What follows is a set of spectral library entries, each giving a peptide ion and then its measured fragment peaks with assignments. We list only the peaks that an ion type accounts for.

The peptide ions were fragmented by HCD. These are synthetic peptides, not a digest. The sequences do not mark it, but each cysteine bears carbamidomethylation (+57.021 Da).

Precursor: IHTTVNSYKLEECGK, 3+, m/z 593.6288
102.055 ... 53 immonium E, 110.071 ... 538 immonium H, 129.102 ... 999 y1-H2O, 130.086 ... 210 y1-NH3
133.043 ... 138 immonium C(cam), 136.076 ... 738 immonium Y, 147.113 ... 179 y1, 173.128 ... 108 internal TV-CO
185.092 ... 121 internal TT-H2O, 186.123 ... 80 y2-H2O, 201.123 ... 48 internal TV, 203.103 ... 101 internal TT
204.134 ... 206 y2, 215.138 ... 73 internal LE-CO, 223.155 ... 111 a2, 239.115 ... 119 internal HT
243.134 ... 45 internal LE, 251.150 ... 424 b2, 290.079 ... 42 internal EC, 346.155 ... 50 y3-H2O
347.137 ... 70 y3-NH3, 364.164 ... 542 y3, 475.197 ... 85 y4-H2O, 493.205 ... 135 y4
604.245 ... 49 y5-H2O, 614.290 ... 50 y10++, 622.247 ... 167 y5, 735.333 ... 340 y6
764.869 ... 59 y13++, 863.430 ... 157 y7, 1026.494 ... 51 y8, 1113.529 ... 58 y9
1227.561 ... 78 y10
Match probability: 99%

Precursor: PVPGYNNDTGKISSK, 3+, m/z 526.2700
127.087 ... 19 internal PG-CO, 129.102 ... 137 y1-H2O, 130.086 ... 29 y1-NH3, 136.076 ... 60 immonium Y
147.113 ... 69 y1, 155.082 ... 106 internal PG, 169.134 ... 909 a2, 186.124 ... 17 internal GK
197.129 ... 297 b2, 216.134 ... 21 y2-H2O, 234.145 ... 81 y2, 318.145 ... 65 internal PGY
321.177 ... 196 y3, 360.717 ... 57 y7++, 432.188 ... 70 internal PGYN, 434.261 ... 107 y4
460.897 ... 337 y13+++, 520.593 ... 18 p-NH3+++, 532.272 ... 49 y10++, 546.230 ... 31 internal PGYNN
562.356 ... 22 y5, 605.294 ... 18 y11-NH3++, 613.804 ... 75 y11++, 619.378 ... 80 y6
633.804 ... 32 y12-NH3++, 642.315 ... 181 y12++, 661.255 ... 98 internal PGYNND, 681.837 ... 112 y13-H2O++
682.332 ... 216 y13-NH3++, 690.841 ... 999 y13++, 720.425 ... 111 y7, 835.451 ... 50 y8
949.495 ... 58 y9, 1046.517 ... 17 y10-NH3, 1063.538 ... 66 y10, 1226.603 ... 18 y11
1283.621 ... 36 y12
Match probability: 99%

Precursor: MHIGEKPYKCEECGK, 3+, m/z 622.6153
102.054 ... 89 immonium E, 110.071 ... 426 immonium H, 129.102 ... 999 y1-H2O, 130.086 ... 84 y1-NH3
133.043 ... 142 immonium C(cam), 136.075 ... 114 immonium Y, 147.113 ... 146 y1, 186.122 ... 80 y2-H2O
204.134 ... 140 y2, 241.111 ... 112 a2, 269.106 ... 455 b2, 364.164 ... 285 y3
382.188 ... 78 b3, 389.218 ... 66 internal KPY, 419.124 ... 39 internal CEE, 475.195 ... 40 y4-H2O
493.210 ... 78 y4, 578.937 ... 67 y14+++, 649.797 ... 53 y10++, 742.830 ... 73 y12++
782.285 ... 130 y6, 799.371 ... 58 y13++, 910.380 ... 88 y7, 1152.491 ... 44 y9-H2O
1170.494 ... 242 y9
Match probability: 99%

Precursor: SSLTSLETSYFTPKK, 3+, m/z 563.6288
120.081 ... 441 immonium F, 129.102 ... 873 y1-H2O, 130.086 ... 197 y1-NH3, 136.076 ... 515 immonium Y
147.076 ... 354 a2, 147.113 ... 372 y1, 161.092 ... 118 internal TS-CO, 171.077 ... 116 internal TS-H2O
173.128 ... 609 internal SL-CO, 175.071 ... 296 b2, 187.144 ... 190 internal LT-CO, 189.087 ... 205 internal TS
197.128 ... 154 internal LT-H2O, 201.123 ... 356 internal SL, 215.139 ... 278 internal LT, 226.154 ... 603 internal PK
243.134 ... 170 internal LE, 270.144 ... 230 b3-H2O, 275.208 ... 196 y2, 284.161 ... 306 internal SLT-H2O
302.171 ... 88 internal SLT, 327.203 ... 75 internal TPK, 330.168 ... 77 internal SLE, 354.250 ... 93 y3-H2O
371.190 ... 77 b4-H2O, 372.260 ... 999 y3, 473.307 ... 350 y4, 602.369 ... 107 y5-H2O
620.375 ... 217 y5, 783.439 ... 207 y6, 870.472 ... 340 y7, 971.522 ... 388 y8
1082.552 ... 97 y9-H2O, 1100.563 ... 261 y9, 1213.653 ... 70 y10
Match probability: 99%

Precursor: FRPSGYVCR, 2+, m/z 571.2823
112.087 ... 27 immonium R-NH3, 120.081 ... 49 immonium F, 133.043 ... 21 immonium C(cam), 136.076 ... 20 immonium Y
158.092 ... 23 y1-NH3, 175.119 ... 170 y1, 287.150 ... 619 b2-NH3, 304.177 ... 487 b2
318.123 ... 119 y2-NH3, 335.150 ... 18 y2, 417.191 ... 23 y3-NH3, 419.697 ... 216 y7++
484.224 ... 18 b8++, 488.260 ... 16 b4, 489.229 ... 52 y8-NH3++, 497.752 ... 36 y8++
545.283 ... 16 b5, 562.771 ... 323 p-NH3++, 597.279 ... 14 y4, 654.304 ... 31 y5
708.351 ... 59 b6, 741.330 ... 39 y6, 779.418 ... 46 a7, 807.413 ... 135 b7
821.360 ... 28 y7-NH3, 838.388 ... 999 y7, 967.445 ... 97 b8
Match probability: 99%

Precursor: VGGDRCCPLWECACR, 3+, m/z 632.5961
129.103 ... 88 a2, 133.043 ... 39 immonium C(cam), 157.096 ... 50 b2, 159.092 ... 294 immonium W
175.119 ... 63 y1, 316.128 ... 46 internal WE, 335.148 ... 54 y2, 389.159 ... 144 y3-NH3
403.157 ... 156 b7++, 406.183 ... 230 y3, 432.660 ... 119 y6-NH3++, 441.171 ... 76 y6++
451.683 ... 160 b8++, 508.225 ... 134 b9++, 546.239 ... 91 y8++, 566.216 ... 452 y4
601.263 ... 155 b10++, 665.787 ... 44 b11++, 666.289 ... 59 b11++ 13C, 677.253 ... 70 y5-H2O
695.259 ... 776 y5, 805.306 ... 331 b7, 870.349 ... 142 y13++, 881.339 ... 999 y6
890.352 ... 34 y14-NH3++, 898.858 ... 310 y14++, 899.357 ... 382 y14++ 13C, 987.451 ... 87 a9
994.419 ... 76 y7, 1015.442 ... 401 b9, 1091.477 ... 75 y8, 1201.517 ... 41 b10
Match probability: 99%